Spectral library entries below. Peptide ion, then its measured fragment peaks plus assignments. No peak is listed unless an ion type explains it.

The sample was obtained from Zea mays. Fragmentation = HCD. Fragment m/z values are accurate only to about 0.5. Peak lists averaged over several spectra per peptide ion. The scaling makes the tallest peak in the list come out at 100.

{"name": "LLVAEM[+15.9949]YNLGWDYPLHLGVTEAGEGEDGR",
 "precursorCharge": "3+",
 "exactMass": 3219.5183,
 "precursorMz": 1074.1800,
 "peakList": [[232.20, 61, "y2"], [533.34, 31, "y5"], [719.36, 15, "y7"], [790.45, 45, "y8"], [919.52, 21, "y9"], [957.77, 37, "b16-H2O(2+) or y18(2+)"], [1020.55, 46, "y10"], [1063.57, 17, "b9"], [1176.61, 100, "y12"], [1177.57, 46, "y12 13C"], [1274.90, 55, "y23(2+)"], [1289.71, 68, "y13"], [1290.67, 43, "y13 13C"], [1348.43, 23, "y24(2+)"], [1412.88, 14, "y25(2+)"], [1426.76, 26, "y14"], [1636.89, 43, "y16"]]}
Conf.: high

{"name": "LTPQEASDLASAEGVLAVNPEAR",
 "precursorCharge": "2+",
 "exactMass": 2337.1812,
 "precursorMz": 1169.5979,
 "peakList": [[175.17, 37, "y1"], [246.17, 23, "y2"], [472.28, 72, "y4"], [473.42, 17, "y4 13C"], [569.36, 22, "b5"], [586.42, 56, "y5"], [685.50, 47, "y6"], [756.50, 79, "y7"], [757.46, 21, "y7 13C"], [842.59, 25, "b8"], [869.58, 44, "y8"], [937.42, 26, "b9-H2O"], [1025.67, 67, "y10"], [1062.60, 43, "y21(2+)"], [1154.68, 45, "y11"], [1225.71, 55, "y12"], [1312.78, 100, "y13"], [1383.79, 64, "y14"], [1384.90, 21, "y14 13C"], [1497.05, 23, "y15"], [1698.96, 23, "y17"]]}
Conf.: high

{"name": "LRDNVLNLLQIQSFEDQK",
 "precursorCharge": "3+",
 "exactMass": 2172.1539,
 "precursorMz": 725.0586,
 "peakList": [[147.10, 16, "y1"], [275.26, 22, "y2"], [356.29, 14, "b6(2+)"], [390.34, 20, "y3"], [413.42, 21, "b7(2+)"], [470.00, 32, "b8(2+)"], [471.34, 12, "a4"], [499.36, 15, "b4"], [519.33, 17, "y4"], [590.41, 13, "b10(2+)"], [598.41, 37, "b5"], [666.47, 21, "y5"], [711.51, 31, "b6"], [753.46, 64, "y6"], [825.60, 100, "b7"], [826.59, 37, "b7 13C"], [881.52, 43, "y7"], [882.53, 17, "y7 13C"], [910.64, 43, "a8"], [938.64, 85, "b8"], [939.59, 33, "b8 13C"], [994.54, 47, "y8"], [995.57, 16, "y8 13C"], [1051.71, 35, "b9"], [1052.70, 19, "b9 13C"], [1122.62, 30, "y9"], [1123.66, 27, "y9 13C"], [1179.78, 37, "b10"], [1180.80, 17, "b10 13C"], [1235.78, 12, "y10"]]}
Conf.: high